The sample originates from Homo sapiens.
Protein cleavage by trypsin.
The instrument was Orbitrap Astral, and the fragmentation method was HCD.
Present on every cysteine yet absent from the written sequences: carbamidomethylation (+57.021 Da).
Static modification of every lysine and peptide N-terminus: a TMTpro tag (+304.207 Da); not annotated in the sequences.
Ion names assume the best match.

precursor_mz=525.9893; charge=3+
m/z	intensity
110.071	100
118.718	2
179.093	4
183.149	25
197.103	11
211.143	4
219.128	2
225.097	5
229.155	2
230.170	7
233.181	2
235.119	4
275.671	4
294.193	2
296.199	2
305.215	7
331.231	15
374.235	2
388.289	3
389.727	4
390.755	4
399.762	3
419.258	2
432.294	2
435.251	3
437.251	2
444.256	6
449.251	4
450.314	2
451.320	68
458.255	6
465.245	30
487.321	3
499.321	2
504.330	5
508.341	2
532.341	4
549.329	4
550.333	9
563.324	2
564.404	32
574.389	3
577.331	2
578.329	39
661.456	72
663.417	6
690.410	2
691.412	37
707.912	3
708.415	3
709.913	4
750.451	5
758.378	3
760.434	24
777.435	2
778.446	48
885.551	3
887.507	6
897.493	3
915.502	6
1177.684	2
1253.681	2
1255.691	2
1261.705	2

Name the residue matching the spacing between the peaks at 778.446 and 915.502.
The residue matching the gap of 137.056 is histidine (H), residue mass 137.059.

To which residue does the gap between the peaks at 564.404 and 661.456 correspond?
The peaks are 97.052 apart, matching proline (P) with residue mass 97.053.

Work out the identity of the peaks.
451.320 -> y1, 564.404 -> y2, 661.456 -> y3, 331.231 -> y3(2+), 399.762 -> y4(2+), 885.551 -> y5, 465.245 -> b1, 578.329 -> b2, 691.412 -> b3, 778.446 -> b4, 915.502 -> b5, 458.255 -> b5(2+), 563.324 -> b7(2+), 760.434 -> b4-H2O, 897.493 -> b5-H2O, 449.251 -> b5-H2O(2+), 437.251 -> a1, 550.333 -> a2, 663.417 -> a3, 750.451 -> a4, 887.507 -> a5, 183.149 -> internal PI-CO, 197.103 -> internal SH-CO, 211.143 -> internal PI, 225.097 -> internal SH, 235.119 -> internal HP, 110.071 -> immonium H, 305.215 -> cleaved tag

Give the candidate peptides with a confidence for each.
CILSHPIK
Assignment confidence: very strong

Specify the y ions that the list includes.
y1, y2, y3, y4 and y5.

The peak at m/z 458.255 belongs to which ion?
The ion b5(2+) gives the peak at m/z 458.255; it corresponds to the first 5 residues (CILSH), charge 2+.